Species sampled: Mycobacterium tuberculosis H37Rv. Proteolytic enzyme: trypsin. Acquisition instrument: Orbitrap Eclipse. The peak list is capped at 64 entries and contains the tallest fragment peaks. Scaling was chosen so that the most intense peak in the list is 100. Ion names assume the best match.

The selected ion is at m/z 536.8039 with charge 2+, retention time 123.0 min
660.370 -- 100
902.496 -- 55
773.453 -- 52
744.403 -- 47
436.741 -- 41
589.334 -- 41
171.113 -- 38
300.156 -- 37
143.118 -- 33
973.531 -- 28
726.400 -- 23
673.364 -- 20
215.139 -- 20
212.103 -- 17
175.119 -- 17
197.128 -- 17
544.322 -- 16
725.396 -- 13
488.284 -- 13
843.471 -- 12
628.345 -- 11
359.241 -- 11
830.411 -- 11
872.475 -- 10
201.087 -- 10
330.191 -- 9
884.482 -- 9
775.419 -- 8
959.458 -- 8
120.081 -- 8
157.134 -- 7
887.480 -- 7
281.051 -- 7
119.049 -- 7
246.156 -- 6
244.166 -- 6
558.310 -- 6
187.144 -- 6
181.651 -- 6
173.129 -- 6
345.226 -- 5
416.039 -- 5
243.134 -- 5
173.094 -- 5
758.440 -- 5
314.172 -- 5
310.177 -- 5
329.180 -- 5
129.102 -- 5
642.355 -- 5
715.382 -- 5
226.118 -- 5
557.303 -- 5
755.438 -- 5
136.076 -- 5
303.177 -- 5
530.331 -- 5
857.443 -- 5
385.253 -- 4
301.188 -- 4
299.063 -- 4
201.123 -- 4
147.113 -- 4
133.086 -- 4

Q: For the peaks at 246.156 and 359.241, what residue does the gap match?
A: The gap equals 113.085 and corresponds to leucine or isoleucine (L/I), which has a residue mass of 113.084.

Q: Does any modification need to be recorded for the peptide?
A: Modifications to report: none.

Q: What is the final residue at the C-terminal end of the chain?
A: That is arginine (R).

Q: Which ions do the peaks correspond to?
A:
mz,ion
175.12,y1 +R
246.16,y2 +A
359.24,y3 +L
488.28,y4 +E
589.33,y5 +T
660.37,y6 +A
773.45,y7 +I
902.50,y8 +E
973.53,y9 +A
171.11,b2 +VA
300.16,b3 +E
642.36,y6-H2O
755.44,y7-H2O
884.48,y8-H2O
143.12,a2
173.09,AT internal
201.09,AE internal
243.13,EI internal
314.17,AEI internal

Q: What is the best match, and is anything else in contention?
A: {"VAEIATELAR": "99%"}
Probable co-eluting peptide: ITMPAPDGIR, charge 2, m/z 535.79; its peaks: b2 215.14, y3 345.23, y5 557.30, y6 628.35, y7 725.40